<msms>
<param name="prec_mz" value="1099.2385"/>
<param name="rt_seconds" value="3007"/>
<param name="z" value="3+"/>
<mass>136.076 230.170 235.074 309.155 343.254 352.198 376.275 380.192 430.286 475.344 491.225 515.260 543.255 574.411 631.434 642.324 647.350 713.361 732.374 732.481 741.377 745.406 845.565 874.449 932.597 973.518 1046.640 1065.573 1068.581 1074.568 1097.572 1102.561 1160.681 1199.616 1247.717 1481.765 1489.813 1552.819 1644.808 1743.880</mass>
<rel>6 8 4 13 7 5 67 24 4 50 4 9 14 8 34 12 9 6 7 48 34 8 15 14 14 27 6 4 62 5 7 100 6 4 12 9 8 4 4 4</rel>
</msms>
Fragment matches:
- 376.275: y1
- 475.344: y2
- 574.411: y3
- 631.434: y4
- 732.481: y5
- 845.565: y6
- 932.597: y7
- 1046.640: y8
- 1160.681: y9
- 1247.717: y10
- 1552.819: y13
- 1097.572: y19++
- 343.254: b1
- 430.286: b2
- 745.406: b4
- 874.449: b5
- 973.518: b6
- 1102.561: b7
- 1199.616: b8
- 1644.808: b12
- 1743.880: b13
- 1065.573: y19-CH4SO++
- 1074.568: a7
- 235.074: internal SM(+15.99)
- 309.155: internal PPN
- 380.192: internal PPNA
- 543.255: internal PPNAY
- 642.324: internal PPNAYV
- 136.076: immonium Y
- 230.170: whole tag
Peptide: (+229.16)-ISWEEVEPPNAYVASM(+15.99)SNNSITGVVK(+229.16) [99%]
PTMs: a TMT 6/10/11-plex tag on the N-terminus, oxidation on M16 and a TMT 6/10/11-plex tag on K26
Molecular formula: C140[13C]8H233N33[15N]2O47S
Monoisotopic mass: 3294.6848 Da
Precursor neutral mass: 3294.694 Da
Stretches of unproven order: W3-E4, P9-Y12, A14-M16

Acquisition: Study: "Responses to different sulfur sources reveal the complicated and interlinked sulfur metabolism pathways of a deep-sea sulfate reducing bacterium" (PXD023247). Sample: Oceanidesulfovibrio marinus. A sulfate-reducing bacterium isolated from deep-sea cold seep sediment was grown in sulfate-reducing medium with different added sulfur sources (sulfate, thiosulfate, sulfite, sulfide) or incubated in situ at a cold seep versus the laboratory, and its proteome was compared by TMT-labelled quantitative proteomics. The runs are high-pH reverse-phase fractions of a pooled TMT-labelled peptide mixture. Sample details: run type: fraction series; strain: CS1; material: cells. Proteins were cut into peptides with trypsin. Fragmentation was carried out by HCD, with Q Exactive Plus as the instrument.